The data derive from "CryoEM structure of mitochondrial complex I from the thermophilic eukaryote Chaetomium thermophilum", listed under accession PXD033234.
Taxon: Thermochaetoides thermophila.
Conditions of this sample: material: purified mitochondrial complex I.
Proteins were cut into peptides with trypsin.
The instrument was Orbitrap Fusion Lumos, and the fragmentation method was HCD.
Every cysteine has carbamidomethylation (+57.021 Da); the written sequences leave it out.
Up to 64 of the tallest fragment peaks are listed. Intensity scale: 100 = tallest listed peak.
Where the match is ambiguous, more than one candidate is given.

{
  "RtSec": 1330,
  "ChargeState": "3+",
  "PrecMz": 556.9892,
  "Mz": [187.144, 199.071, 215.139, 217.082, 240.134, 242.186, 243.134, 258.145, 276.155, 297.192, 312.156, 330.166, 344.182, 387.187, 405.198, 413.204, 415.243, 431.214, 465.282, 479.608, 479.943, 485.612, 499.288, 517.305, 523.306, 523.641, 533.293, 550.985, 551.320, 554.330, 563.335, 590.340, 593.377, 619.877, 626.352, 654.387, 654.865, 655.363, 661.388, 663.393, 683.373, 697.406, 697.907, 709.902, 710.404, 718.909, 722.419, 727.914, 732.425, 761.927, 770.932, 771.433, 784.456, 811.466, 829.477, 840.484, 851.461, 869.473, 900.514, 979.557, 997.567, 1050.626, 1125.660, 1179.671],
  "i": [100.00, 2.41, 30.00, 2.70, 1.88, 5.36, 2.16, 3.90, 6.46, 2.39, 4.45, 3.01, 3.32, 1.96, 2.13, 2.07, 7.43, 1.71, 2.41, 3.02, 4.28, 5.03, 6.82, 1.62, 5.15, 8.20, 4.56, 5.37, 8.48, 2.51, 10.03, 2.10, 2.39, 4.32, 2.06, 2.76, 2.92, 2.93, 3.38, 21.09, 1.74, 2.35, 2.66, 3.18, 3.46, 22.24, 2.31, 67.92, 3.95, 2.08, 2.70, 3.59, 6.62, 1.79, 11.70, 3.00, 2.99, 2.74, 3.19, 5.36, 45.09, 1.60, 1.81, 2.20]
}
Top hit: TLESLKPAPAKKEEK
Posterior probability: 0.99
Modified residues: none; Molecular formula: C74H129N19O24; Bonds covered: 14 of 14; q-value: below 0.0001; Source protein: Meiotic expression up-regulated protein 6 PH domain-containing protein (CTHT_0073550, G0SHV9); Order not shown by the fragments: none
Ion assignments: 187.144 a2+, 727.914 y13++, 997.567 y9+, 215.139 b2+, 718.909 y13-H2O++, 663.393 y12++, 829.477 y7+, 563.335 y10++, 551.320 prec-H2O+++ isotope, 523.641 y14+++ isotope, 415.243 y7++, 499.288 y9++, 784.456 y14++, 276.155 y2+, 550.985 prec-H2O+++, 979.557 y9-H2O+, 242.186 internal LK, 523.306 y14+++, 485.612 y13+++, 533.293 y4+, 312.156 internal LES-H2O, 619.877 y11++, 732.425 y6+, 258.145 y2-H2O+, 661.388 y5+, 344.182 b3+, 900.514 y8+, 330.166 internal LES, 840.484 b8+, 655.363 b6-NH3+, 654.387 b6-H2O+, 217.082 internal ES, 697.907 b13++ isotope, 554.330 y10-H2O++, 199.071 internal ES-H2O, 465.282 internal PAPAK, 297.192 internal KPA, 593.377 internal PAPAKK, 697.406 b13++, 243.134 internal LE, 405.198 y3+, 761.927 b14++, 413.204 b4-H2O+, 387.187 y3-H2O+, 240.134 internal APA, 1125.660 y10+, 811.466 y7-H2O+, 683.373 internal PAKKEE, 431.214 b4+